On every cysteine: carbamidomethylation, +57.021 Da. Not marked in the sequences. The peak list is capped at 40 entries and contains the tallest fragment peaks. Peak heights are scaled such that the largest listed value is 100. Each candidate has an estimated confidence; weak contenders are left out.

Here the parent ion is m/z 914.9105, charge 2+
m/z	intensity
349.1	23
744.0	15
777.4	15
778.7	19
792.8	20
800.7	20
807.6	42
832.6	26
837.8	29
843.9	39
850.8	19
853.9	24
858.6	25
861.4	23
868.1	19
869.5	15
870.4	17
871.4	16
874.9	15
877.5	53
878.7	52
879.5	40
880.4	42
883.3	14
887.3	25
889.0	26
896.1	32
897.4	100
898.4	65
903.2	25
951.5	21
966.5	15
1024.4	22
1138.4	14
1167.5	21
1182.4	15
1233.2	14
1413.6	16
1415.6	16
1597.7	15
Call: TGASVM[Oxidation]EDGSTDTTAELK - 90%
PTMs: oxidation on M6; Calculated monoisotopic mass: 1827.8044 Da; Error: +1.1 ppm; Share of listed intensity explained: 13%; Backbone bonds with an ion: 6 of 17; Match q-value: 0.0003; Protein match: Uncharacterized protein (KP509_34G055000, A0A8T2QK62); Observed mass: 1827.806 Da; Order not fixed by the main ion series: T1-A3, S4-V5, M6-D8, G9-S10, T13-K18
Peak assignments: 777.4 [y7], 1413.6 [y13], 800.7 [y15++ +SV], 807.6 [b8], 951.5 [b10 +GS], 1167.5 [b12 +TD]

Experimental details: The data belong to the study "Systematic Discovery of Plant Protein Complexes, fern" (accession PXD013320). Sample organism: Ceratopteris richardii. Experimental condition: run type: fraction series; material: frond extract; extract: native extract, size exclusion chromatography. Protease: trypsin. These spectra were measured on Orbitrap Fusion. Expect fragment mass errors of up to 0.5 m/z.